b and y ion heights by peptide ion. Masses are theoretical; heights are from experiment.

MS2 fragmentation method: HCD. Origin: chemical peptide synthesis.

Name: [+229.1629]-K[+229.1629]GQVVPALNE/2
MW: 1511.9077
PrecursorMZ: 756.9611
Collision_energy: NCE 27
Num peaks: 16
262.103 12 y2
375.187 7 y3
446.225 1 y4
485.826 100 b5++
534.352 8 b6++
543.277 59 y5
569.871 59 b7++
587.428 4 b1
626.413 51 b8++
642.346 5 y6
683.435 31 b9++
772.508 4 b3
871.577 16 b4
970.645 52 b5
1138.735 5 b7
1251.819 4 b8

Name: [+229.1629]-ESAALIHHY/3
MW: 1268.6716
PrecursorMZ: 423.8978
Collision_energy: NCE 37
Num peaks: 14
182.081 4 y1
228.603 1 y3++
285.145 2 y4++
319.140 67 y2
359.213 26 b1
446.245 72 b2
456.199 21 y3
517.282 100 b3
569.283 7 y4
588.319 73 b4
682.367 3 y5
701.403 16 b5
753.404 1 y6
814.487 4 b6

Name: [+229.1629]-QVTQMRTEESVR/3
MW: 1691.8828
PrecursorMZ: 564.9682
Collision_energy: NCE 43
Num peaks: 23
175.119 100 y1
274.187 8 y2
358.229 57 b1
361.219 33 y3
438.730 2 y7++
457.297 35 b2
487.276 8 b6++
490.262 25 y4
504.251 3 y8++
537.800 2 b7++
558.345 22 b3
568.280 2 y9++
602.321 17 b8++
618.804 6 y10++
619.305 17 y5
666.843 29 b9++
668.338 8 y11++
686.403 17 b4
710.359 22 b10++
720.352 27 y6
759.893 8 b11++
817.444 6 b5
1335.669 1 y11

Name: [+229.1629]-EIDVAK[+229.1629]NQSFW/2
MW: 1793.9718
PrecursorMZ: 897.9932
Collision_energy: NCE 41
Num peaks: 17
205.097 4 y1
352.166 2 y2
359.213 45 b1
472.297 15 b2
557.847 9 b6++
587.324 100 b3
614.869 11 b7++
678.898 16 b8++
686.392 30 b4
722.414 9 b9++
757.429 25 b5
795.948 2 b10++
1038.557 6 y6
1109.594 6 y7
1208.662 6 y8
1323.689 2 y9
1436.774 3 y10

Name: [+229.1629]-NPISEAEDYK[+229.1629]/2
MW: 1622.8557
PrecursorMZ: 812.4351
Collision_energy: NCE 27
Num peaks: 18
344.213 100 b1
376.276 14 y1
441.266 5 b2
539.339 76 y2
554.350 16 b3
640.832 11 y9++
641.382 7 b4
654.366 10 y3
770.425 13 b5
783.409 8 y4
841.462 6 b6
854.446 14 y5
970.504 5 b7
983.488 4 y6
1070.520 11 y7
1085.531 32 b8
1248.595 3 b9
1280.657 26 y9

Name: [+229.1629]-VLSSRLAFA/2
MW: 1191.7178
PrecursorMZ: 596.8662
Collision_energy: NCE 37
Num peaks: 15
237.123 62 y2
308.160 7 y3
329.239 82 b1
386.748 89 b5++
442.323 43 b2
443.290 7 b6++
478.808 44 b7++
529.355 35 b3
552.342 40 b8++
577.346 5 y5
616.387 16 b4
664.378 10 y6
751.410 36 y7
864.494 100 y8
956.609 3 b7

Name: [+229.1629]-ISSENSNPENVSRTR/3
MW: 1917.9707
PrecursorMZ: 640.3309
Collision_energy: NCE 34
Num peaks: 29
175.119 61 y1
216.638 4 y3++
260.154 6 y4++
276.167 22 y2
309.688 12 y5++
343.254 54 b1
366.709 100 y6++
430.286 20 b2
432.268 3 y3
479.757 99 y8++
517.318 25 b3
519.300 13 y4
536.778 13 y9++
580.294 10 y10++
618.368 17 y5
637.316 45 y11++
646.361 74 b4
701.837 6 y12++
732.411 22 y6
745.353 6 y13++
760.404 36 b5
788.869 35 y14++
822.413 7 b13++
847.436 30 b6
861.454 6 y7
872.937 19 b14++
958.506 16 y8
961.479 51 b7
1187.574 6 b9

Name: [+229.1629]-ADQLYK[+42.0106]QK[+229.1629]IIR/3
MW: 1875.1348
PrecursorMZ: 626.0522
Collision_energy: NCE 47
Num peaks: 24
175.119 100 y1
288.203 15 y2
301.207 24 b1
379.776 1 y4++
401.287 9 y3
416.234 89 b2
443.805 1 y5++
528.858 2 y6++
544.293 64 b3
610.390 3 y7++
657.377 33 b4
666.932 2 y8++
730.961 3 y9++
738.435 4 b8++
758.545 3 y4
788.475 1 y10++
820.440 15 b5
851.519 2 b10++
886.604 4 y5
990.546 6 b6
1056.709 6 y6
1118.604 4 b7
1219.772 6 y7
1332.856 1 y8

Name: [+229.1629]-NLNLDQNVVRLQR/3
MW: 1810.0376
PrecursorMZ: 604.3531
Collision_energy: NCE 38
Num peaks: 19
175.119 55 y1
303.178 9 y2
344.213 36 b1
385.753 4 y6++
416.262 15 y3
442.775 3 y7++
457.297 32 b2
506.804 100 y8++
564.318 4 y9++
571.340 61 b3
677.881 6 y11++
684.424 15 b4
698.399 4 b10++
734.423 8 y12++
754.941 4 b11++
799.451 58 b5
818.970 15 b12++
927.510 7 b6
1041.553 5 b7

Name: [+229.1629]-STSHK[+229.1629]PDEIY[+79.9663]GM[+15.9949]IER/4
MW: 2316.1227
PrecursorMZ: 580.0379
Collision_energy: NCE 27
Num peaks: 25
175.119 5 y1
304.162 3 y2
321.674 8 b4++
333.871 10 b5+++
404.564 21 b7+++
417.246 3 y3
447.579 23 b8+++
485.273 22 b9+++
489.212 5 y7++
500.303 52 b5++
505.282 3 b3
559.270 3 y11+++
564.281 100 y4
566.283 18 b10+++
585.290 4 b11+++
606.343 7 b7++
621.302 9 y5
659.773 34 y10++
670.864 10 b8++
715.011 3 b14+++
727.406 2 b9++
838.402 4 y11++
864.332 9 y6
977.416 3 y7
1106.459 3 y8

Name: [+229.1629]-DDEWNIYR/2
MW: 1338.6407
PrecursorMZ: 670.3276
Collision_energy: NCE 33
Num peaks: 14
175.119 86 y1
338.182 13 y2
345.197 29 b1
451.266 9 y3
460.224 72 b2
565.309 7 y4
589.267 53 b3
751.389 38 y5
775.346 29 b4
880.431 55 y6
889.389 100 b5
995.458 28 y7
1002.473 42 b6
1165.536 21 b7

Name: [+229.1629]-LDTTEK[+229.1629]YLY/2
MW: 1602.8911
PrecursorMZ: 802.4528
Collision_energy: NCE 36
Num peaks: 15
182.081 2 y1
295.165 1 y2
343.254 31 b1
458.281 90 b2
559.329 20 b3
573.842 59 b6++
655.374 100 b7++
660.377 20 b4
711.916 66 b8++
789.419 47 b5
815.486 31 y4
944.529 13 y5
1045.577 14 y6
1146.624 35 y7
1261.651 26 y8